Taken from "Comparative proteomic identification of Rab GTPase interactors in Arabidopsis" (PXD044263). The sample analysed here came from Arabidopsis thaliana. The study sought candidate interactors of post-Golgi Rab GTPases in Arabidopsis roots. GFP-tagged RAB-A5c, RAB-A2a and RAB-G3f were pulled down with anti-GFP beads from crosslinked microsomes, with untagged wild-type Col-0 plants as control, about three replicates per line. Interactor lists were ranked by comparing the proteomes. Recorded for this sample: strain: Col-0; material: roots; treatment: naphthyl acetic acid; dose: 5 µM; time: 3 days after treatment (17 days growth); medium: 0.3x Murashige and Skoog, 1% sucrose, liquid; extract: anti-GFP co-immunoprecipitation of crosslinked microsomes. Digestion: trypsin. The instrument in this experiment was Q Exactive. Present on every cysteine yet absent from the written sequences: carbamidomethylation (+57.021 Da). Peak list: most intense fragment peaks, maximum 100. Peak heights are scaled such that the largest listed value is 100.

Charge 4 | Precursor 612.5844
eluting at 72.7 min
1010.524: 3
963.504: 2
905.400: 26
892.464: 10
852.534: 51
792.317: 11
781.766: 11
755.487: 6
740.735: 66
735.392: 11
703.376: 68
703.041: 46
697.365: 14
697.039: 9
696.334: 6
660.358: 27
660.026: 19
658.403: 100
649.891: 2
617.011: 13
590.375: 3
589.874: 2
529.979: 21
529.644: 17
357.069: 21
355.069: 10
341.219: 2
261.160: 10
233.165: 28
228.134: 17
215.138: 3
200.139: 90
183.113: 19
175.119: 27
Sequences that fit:
1. NLLEEFDRDHGIRPPTILGVR (99%)
Intensity explained: 75% | Neutral mass: 2446.308 Da | Residues whose order the peaks leave open: N1-L2, F6-D7, R8-D9, G11-R13, P15-V20
Interpreted peaks: 175.119 -> y1, 755.487 -> y7, 852.534 -> y8, 589.874 -> y11(2+), 658.403 -> y12(2+), 529.644 -> y14(3+), 617.011 -> y16(3+), 660.026 -> y17(3+), 703.041 -> y18(3+), 740.735 -> y19(3+), 228.134 -> b2, 341.219 -> b3, 649.891 -> y12-17(2+), 200.139 -> a2, 215.138 -> TI internal, 529.979 -> y14(3+) 13C, 590.375 -> y11(2+) 13C, 660.358 -> y17(3+) 13C, 703.376 -> y18(3+) 13C